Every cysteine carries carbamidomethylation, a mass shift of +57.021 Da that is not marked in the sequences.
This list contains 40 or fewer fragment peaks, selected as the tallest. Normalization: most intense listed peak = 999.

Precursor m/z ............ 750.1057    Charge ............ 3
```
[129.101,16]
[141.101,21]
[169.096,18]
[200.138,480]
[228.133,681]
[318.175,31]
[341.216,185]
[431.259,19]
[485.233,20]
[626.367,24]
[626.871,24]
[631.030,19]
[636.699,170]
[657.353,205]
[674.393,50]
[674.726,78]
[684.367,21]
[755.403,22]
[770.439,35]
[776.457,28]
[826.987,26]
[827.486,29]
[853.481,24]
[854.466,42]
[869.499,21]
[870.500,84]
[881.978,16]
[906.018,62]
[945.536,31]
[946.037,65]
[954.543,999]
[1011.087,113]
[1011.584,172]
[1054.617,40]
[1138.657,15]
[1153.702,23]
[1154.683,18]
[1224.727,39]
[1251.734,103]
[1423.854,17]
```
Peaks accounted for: y3 +NGK 318.18; y4 +L 431.26; y6 +PE 657.35; y7 +I 770.44; y8 +V 869.50; y10 +GK 1054.62; y12 +AV 1224.73; y14 +AK 1423.85; y16²⁺ +GA 776.46; y17²⁺ +T 826.99; y18²⁺ +S 870.50; y19²⁺ +A 906.02; y20²⁺ +P 954.54; y20³⁺ 636.70; y21²⁺ +I 1011.09; y21³⁺ 674.39; b2 +NI 228.13; b3 +I 341.22; y1-H2O 129.10; y20-H2O²⁺ 945.54; y20-NH3²⁺ 946.04; a2 200.14; PA-CO internal 141.10; PA internal 169.10; PASTGA internal 485.23; y21³⁺ 13C 674.73; y17²⁺ 13C 827.49; y21²⁺ 13C 1011.58
Putative IDs:
1. NIIPASTGAAKAVGKVIPELNGK | 99%
Precursor mass error: +0.1 ppm; Source protein: Glyceraldehyde-3-phosphate dehydrogenase (GAPDH, P04406); Residues: 205-227; Organism: Homo sapiens; Measured neutral mass: 2247.295 Da; Residues whose order the peaks leave open: N1-I2, G8-A9, A10-K11, A12-V13, G14-K15, P18-E19, N21-K23

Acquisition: The sample is from Homo sapiens. Fragment ions were generated by HCD.